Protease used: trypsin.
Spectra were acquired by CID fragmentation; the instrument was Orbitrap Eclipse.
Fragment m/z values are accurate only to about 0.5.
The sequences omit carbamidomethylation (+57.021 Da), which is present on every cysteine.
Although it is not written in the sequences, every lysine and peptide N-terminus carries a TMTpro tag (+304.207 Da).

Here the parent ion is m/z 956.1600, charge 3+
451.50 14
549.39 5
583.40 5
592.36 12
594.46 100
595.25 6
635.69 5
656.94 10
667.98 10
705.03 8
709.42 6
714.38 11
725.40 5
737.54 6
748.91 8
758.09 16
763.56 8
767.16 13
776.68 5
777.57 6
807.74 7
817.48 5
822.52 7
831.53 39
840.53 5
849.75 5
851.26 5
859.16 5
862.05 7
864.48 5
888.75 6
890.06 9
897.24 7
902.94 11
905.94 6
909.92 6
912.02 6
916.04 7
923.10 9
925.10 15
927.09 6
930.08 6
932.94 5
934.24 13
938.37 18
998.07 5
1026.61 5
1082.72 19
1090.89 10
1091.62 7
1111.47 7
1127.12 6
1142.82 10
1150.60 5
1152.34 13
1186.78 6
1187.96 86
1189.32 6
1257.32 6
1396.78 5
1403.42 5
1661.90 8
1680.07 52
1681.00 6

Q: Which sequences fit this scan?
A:
- LMCTGSQTFDSFPPETQALK: 99%

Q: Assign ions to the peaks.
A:
  451.50 y1
  635.69 y3
  763.56 y4
  1090.89 y7
  1187.96 y8
  594.46 y8^2
  667.98 y9^2
  549.39 b2
  709.42 b3
  1082.72 b7
  767.16 b11^2
  1680.07 b12
  840.53 b12^2
  1152.34 b18^2
  849.75 b5-H2O
  714.38 b10-H2O^2
  758.09 b11-H2O^2
  1661.90 b12-H2O
  831.53 b12-H2O^2
  1681.00 b12 isotope

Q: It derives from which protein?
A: Elongation factor-like GTPase 1 (EFL1, Q7Z2Z2), residues 377 to 396.

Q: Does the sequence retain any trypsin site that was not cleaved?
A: It has none.